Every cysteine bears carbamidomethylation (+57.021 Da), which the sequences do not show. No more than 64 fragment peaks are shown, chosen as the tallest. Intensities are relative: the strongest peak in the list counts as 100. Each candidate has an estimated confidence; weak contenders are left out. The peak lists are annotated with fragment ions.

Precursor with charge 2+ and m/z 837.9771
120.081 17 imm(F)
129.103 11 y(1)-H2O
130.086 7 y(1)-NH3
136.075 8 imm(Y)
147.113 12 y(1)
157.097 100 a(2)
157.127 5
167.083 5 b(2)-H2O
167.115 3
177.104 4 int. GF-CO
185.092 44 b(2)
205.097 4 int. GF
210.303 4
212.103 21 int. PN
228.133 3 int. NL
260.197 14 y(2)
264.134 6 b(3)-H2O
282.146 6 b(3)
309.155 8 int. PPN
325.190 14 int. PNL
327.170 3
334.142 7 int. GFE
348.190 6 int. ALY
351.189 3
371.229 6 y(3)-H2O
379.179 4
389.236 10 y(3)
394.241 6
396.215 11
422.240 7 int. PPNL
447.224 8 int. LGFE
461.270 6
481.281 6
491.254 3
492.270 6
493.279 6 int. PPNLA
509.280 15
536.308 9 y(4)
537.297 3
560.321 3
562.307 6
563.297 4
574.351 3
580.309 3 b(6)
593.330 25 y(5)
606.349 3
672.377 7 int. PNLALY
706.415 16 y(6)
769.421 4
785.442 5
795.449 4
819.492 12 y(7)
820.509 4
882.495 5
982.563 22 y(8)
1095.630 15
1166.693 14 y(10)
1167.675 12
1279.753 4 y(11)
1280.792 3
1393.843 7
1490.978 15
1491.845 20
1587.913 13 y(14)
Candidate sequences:
* SPPNLALYLLGFELK, probability 99%
Modifications: none
Chemical formula: C81H127N17O21
Matched intensity: 71%
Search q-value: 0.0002
From protein: Nucleoporin 205 (Nup205, A0A8I5ZJ67)
Residues: 1039-1053
Stretches of unproven order: none

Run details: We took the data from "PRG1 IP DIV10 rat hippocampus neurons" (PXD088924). The sample is from Rattus norvegicus. Conditions of this sample: material: primary hippocampal neurons, immunoprecipitate; time: 10 days in vitro. For digestion, trypsin was used. MS used: Q Exactive HF-X. Fragment peaks have been charge-reduced to 1+ wherever their charge could be determined.